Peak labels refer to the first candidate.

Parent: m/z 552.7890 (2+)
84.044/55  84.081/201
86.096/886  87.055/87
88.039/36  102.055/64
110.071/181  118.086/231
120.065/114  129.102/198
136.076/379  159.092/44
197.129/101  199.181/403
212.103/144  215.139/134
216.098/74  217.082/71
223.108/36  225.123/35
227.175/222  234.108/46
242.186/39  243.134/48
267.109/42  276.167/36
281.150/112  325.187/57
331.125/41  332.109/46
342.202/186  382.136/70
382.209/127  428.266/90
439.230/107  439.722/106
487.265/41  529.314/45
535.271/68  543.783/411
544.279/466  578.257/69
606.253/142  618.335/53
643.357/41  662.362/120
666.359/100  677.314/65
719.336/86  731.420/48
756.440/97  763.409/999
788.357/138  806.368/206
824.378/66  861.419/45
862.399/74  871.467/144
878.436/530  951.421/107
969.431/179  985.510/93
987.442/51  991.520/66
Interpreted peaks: 120.065 [y1] | 234.108 [y2] | 677.314 [y7] | 242.186 [b2] | 428.266 [b3] | 529.314 [b4] | 643.357 [b6] | 756.440 [b7] | 871.467 [b8] | 985.510 [b9] | 102.055 [y1-H2O] | 216.098 [y2-H2O] | 217.082 [y2-NH3] | 331.125 [y3-H2O] | 332.109 [y3-NH3] | 543.783 [parent-H2O++] | 544.279 [parent-NH3++] | 84.081 [imm(K-NH3)] | 86.096 [imm(L/I)] | 87.055 [imm(N)] | 88.039 [imm(D)] | 159.092 [imm(W)]
ID: KLWTGGLDNT
Assignment confidence: very high
Next best: none
Modifications: none
Formula: C49H77N13O16
Precursor mass error: +2.1 ppm
Intensity explained: 34%
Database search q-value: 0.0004
Residues whose order the peaks leave open: K1-L2

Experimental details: The sample was sourced from Homo sapiens. The sample: run type: fraction series; strain: SK-N-MC expressing HLA-A*02:01; material: cells; health: Ewing sarcoma; treatment: interferon gamma; dose: 100 IU/mL; time: 24 h; extract: HLA class I peptides (bb7.2 immunoprecipitation); fraction: 8. The samples were not digested with a protease. Recorded with HCD fragmentation (instrument: Orbitrap Fusion).